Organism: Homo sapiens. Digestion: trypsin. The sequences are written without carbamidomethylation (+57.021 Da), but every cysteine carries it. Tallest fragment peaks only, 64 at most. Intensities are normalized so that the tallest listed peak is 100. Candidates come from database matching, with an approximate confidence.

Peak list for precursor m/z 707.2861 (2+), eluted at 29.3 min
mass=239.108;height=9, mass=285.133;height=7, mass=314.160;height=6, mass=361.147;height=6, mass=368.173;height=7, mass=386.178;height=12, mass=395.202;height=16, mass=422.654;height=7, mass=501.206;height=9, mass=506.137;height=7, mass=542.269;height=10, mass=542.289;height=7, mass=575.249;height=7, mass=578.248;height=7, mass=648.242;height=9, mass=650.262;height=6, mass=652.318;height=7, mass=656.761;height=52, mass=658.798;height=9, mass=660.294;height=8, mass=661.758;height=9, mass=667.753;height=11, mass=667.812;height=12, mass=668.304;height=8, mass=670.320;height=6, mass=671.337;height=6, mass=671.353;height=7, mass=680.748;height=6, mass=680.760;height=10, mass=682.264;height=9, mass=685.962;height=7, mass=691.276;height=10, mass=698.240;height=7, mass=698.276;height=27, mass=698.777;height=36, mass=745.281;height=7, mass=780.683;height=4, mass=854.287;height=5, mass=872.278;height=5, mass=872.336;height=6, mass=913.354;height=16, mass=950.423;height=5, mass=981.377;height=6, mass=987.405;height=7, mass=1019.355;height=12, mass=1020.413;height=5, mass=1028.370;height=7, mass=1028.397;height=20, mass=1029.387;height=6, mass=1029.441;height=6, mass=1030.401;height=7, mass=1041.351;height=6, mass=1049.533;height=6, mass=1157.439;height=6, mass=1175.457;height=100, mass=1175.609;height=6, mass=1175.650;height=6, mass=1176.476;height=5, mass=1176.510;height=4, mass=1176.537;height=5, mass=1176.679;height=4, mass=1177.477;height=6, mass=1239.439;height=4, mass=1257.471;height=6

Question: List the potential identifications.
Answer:
  THFDY(ph)QFGYR (0.99)

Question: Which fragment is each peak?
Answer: [(239.108, "b2"), (285.133, "internal HF"), (368.173, "b3-H2O"), (386.178, "b3"), (395.202, "y3"), (501.206, "b4"), (542.269, "y4"), (648.242, "y9-NH3++"), (656.761, "y9++"), (670.320, "y5"), (698.276, "precursor-H2O++"), (698.777, "precursor-NH3++"), (854.287, "b6-H2O"), (872.278, "b6"), (913.354, "y6"), (1019.355, "b7"), (1028.397, "y7"), (1157.439, "y8-H2O"), (1175.457, "y8"), (1239.439, "b9")]

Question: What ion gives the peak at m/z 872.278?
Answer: What appears at m/z 872.278 is b6, namely the first 6 residues (THFDYQ), charge 1+.

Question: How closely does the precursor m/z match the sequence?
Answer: The expected m/z is 707.2848, making the error +1.8 ppm.

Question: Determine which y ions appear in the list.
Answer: y3, y4, y5, y6, y7, y8 and y9.

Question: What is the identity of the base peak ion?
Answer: That's y8 at m/z 1175.457, in other words the last 8 residues (FDYQFGYR), charge 1+.